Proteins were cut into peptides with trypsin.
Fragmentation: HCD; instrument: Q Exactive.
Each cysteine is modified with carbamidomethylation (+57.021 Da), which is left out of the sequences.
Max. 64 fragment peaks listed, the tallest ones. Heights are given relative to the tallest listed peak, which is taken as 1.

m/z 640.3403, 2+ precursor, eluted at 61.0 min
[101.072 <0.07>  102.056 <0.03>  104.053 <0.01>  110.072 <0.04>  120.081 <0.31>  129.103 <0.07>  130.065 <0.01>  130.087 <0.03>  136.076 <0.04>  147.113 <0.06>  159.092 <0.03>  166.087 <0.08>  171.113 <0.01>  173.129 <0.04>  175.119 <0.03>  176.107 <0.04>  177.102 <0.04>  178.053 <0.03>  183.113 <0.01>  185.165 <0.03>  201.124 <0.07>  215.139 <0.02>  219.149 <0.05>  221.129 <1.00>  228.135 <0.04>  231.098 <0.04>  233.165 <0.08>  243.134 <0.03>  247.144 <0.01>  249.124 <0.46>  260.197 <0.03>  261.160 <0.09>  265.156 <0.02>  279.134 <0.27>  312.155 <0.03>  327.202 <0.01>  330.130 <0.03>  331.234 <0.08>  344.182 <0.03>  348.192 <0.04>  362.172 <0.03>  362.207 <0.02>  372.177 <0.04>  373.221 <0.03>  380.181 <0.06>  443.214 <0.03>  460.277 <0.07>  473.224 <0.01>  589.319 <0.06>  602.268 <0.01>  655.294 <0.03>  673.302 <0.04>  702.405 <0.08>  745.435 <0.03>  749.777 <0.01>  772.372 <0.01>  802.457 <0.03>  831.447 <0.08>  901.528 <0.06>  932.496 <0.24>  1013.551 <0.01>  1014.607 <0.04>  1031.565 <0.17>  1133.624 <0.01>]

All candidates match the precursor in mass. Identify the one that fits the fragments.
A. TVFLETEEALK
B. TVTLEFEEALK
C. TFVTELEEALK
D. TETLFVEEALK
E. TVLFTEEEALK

C, namely TFVTELEEALK.

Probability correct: 0.90
Marked peaks:
imm E: 102.056
imm F: 120.081
y1-H2O: 129.103
y1-NH3: 130.087
y1: 147.113
int(VT-CO): 173.129
int(VT-H2O): 183.113
int(VT): 201.124
int(EL-CO): 215.139
int(FV-CO): 219.149
a2: 221.129
int(TE): 231.098
int(EL): 243.134
int(FV): 247.144
b2: 249.124
y2: 260.197
int(EEA): 330.130
y3: 331.234
int(TEL): 344.182
b3: 348.192
int(ELE): 372.177
int(LEEA): 443.214
y4: 460.277
int(TELE): 473.224
y5: 589.319
y6: 702.405
y7: 831.447
y8: 932.496
y9-H2O: 1013.551
y9: 1031.565